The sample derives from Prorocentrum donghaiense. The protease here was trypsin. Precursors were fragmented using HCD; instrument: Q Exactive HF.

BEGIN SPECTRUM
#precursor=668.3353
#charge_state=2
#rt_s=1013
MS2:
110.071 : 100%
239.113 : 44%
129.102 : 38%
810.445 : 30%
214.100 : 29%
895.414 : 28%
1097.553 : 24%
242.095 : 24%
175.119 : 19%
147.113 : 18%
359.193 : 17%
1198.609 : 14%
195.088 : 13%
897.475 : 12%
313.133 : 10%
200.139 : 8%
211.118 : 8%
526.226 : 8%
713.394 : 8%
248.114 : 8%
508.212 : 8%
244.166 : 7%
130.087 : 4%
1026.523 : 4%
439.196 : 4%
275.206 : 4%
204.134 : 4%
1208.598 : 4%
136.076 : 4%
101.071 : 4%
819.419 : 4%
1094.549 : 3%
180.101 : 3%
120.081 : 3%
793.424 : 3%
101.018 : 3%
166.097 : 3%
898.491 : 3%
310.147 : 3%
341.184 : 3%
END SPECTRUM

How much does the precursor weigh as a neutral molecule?
Taking the proton mass 1.00728 off the m/z and then multiplying by 2 gives 1334.656 Da.

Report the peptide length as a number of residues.
Length: 13 residues.

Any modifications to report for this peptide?
Modifications to report: none.

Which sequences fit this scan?
HTAESPPGPSSLR (secure, 99%)

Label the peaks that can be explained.
ion	m/z
imm H	110.071
b2+	239.113
y8+	810.445
y11+	1097.553
y1+	175.119
y12+	1198.609
y9+	897.475
a2+	211.118
b5+	526.226
y7+	713.394
b5-H2O+	508.212
y10+	1026.523
b4+	439.196
y8-NH3+	793.424
b3+	310.147

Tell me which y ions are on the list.
y1, y7, y8, y9, y10, y11 and y12.